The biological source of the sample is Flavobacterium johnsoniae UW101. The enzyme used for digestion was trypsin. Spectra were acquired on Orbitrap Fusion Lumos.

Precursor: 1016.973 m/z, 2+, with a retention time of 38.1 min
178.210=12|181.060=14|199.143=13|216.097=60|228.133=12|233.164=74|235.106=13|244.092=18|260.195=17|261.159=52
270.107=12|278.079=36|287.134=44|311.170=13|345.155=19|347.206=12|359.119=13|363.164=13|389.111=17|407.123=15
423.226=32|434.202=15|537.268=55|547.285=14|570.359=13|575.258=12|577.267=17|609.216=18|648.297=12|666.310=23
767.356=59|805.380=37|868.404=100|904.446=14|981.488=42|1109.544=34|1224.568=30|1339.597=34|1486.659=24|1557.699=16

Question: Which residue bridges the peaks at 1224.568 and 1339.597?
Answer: The step is 115.029; aspartate (D) has residue mass 115.027 and matches it.

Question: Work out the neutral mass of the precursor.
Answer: It comes to 2031.931 Da, via (m/z − 1.00728) × 2.

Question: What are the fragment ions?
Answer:
260.195 → y2
423.226 → y3
537.268 → y4
666.310 → y5
767.356 → y6
868.404 → y7
981.488 → y8
1109.544 → y10
1224.568 → y11
1339.597 → y12
1486.659 → y13
1557.699 → y14
261.159 → b2
547.285 → b5
648.297 → y5-H2O
233.164 → a2
216.097 → internal SQ
235.106 → internal FS
244.092 → internal EN
278.079 → internal NM(+31.99)
287.134 → internal SQA
345.155 → internal FSQ-H2O
359.119 → internal DDGA
363.164 → internal FSQ
389.111 → internal ENM(+31.99)-H2O
407.123 → internal ENM(+31.99)
434.202 → internal FSQA

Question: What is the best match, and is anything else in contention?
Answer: LFSQAFDDGAITTENM(+31.99)LK
Confidence: fairly high, 90%

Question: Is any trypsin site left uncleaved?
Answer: No, none.

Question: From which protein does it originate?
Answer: Cytochrome-c peroxidase (Fjoh_5007, A5F9V9), residues 161 to 178.

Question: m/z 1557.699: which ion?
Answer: You are looking at y14 at m/z 1557.699, which corresponds to the last 14 residues (AFDDGAITTENMLK), charge 1+.

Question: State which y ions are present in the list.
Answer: y2, y3, y4, y5, y6, y7, y8, y10, y11, y12, y13 and y14.